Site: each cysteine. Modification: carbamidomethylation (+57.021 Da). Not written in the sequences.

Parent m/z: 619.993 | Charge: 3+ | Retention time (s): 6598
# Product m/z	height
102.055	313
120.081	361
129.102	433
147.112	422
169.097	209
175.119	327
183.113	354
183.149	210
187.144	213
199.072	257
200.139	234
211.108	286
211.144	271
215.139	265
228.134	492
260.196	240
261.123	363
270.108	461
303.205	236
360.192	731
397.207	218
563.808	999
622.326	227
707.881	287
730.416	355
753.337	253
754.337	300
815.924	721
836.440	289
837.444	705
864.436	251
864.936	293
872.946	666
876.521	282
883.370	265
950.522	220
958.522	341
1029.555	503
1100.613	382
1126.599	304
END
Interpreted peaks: 815.924 = y15^2, 872.946 = y16^2, 228.134 = b2, 129.102 = y1-H2O, 147.112 = y1, 1100.613 = y10, 120.081 = immonium F, 102.055 = immonium E, 864.936 = y16-NH3^2 iso1, 707.881 = y13^2, 211.108 = b2-NH3, 876.521 = y8, 864.436 = y16-NH3^2, 303.205 = y3, 200.139 = a2
Likeliest peptide: INSENSLSHFEALLGVK
Confidence: 90%
Elemental formula: C82H132N22O27 | Share of listed intensity explained: 39% | Bond coverage: 7 of 16 | Organism: Rhizobium johnstonii | Precursor neutral mass: 1856.957 Da | Stretches of unproven order: S3-E4, N5-L7, S8-H9, F10-L14, G15-V16

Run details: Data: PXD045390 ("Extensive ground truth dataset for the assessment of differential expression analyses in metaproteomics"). The enzyme used for digestion was trypsin. The mass spectrometer used was Orbitrap Exploris 480, with HCD as the fragmentation method.